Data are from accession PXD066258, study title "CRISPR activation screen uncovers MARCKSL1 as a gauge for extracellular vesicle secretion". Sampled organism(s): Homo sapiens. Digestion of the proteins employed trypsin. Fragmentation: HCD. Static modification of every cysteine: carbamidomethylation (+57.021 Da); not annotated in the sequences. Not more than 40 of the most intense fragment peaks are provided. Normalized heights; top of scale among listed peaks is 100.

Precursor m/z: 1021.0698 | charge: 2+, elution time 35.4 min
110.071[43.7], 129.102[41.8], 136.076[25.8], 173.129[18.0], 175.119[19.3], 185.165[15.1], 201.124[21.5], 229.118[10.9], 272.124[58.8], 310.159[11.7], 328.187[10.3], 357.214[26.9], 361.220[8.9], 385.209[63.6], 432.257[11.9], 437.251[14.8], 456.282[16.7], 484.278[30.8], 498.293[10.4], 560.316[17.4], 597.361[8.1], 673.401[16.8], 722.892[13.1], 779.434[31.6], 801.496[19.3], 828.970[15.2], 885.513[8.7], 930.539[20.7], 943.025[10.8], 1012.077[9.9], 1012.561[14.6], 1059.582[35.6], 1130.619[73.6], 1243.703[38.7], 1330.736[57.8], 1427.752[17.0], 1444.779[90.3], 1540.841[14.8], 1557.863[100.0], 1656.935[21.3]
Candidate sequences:
1) GVDLVLNSLAEEKLQASVR: 0.99
Modifications: none | Calculated monoisotopic mass: 2040.1215 Da | Matched intensity: 88% | Cleavages seen: 16 of 18 | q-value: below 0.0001 | Protein: Fatty acid synthase (FASN, P49327) | Position in protein: 1740-1758 | Protein's organism: Homo sapiens
Peaks accounted for:
mz,ion
175.119,y1+
361.220,y3+
432.257,y4+
560.316,y5+
673.401,y6+
801.496,y7+
930.539,y8+
1059.582,y9+
1130.619,y10+
1243.703,y11+
1330.736,y12+
1444.779,y13+
722.892,y13++
1557.863,y14+
779.434,y14++
1656.935,y15+
828.970,y15++
885.513,y16++
943.025,y17++
272.124,b3+
385.209,b4+
484.278,b5+
597.361,b6+
1427.752,y13-NH3+
1540.841,y14-NH3+
129.102,a2+
357.214,a4+
456.282,a5+
1012.561,precursor-NH3++
173.129,int. SL-CO
201.124,int. SL
229.118,int. DL
328.187,int. VDL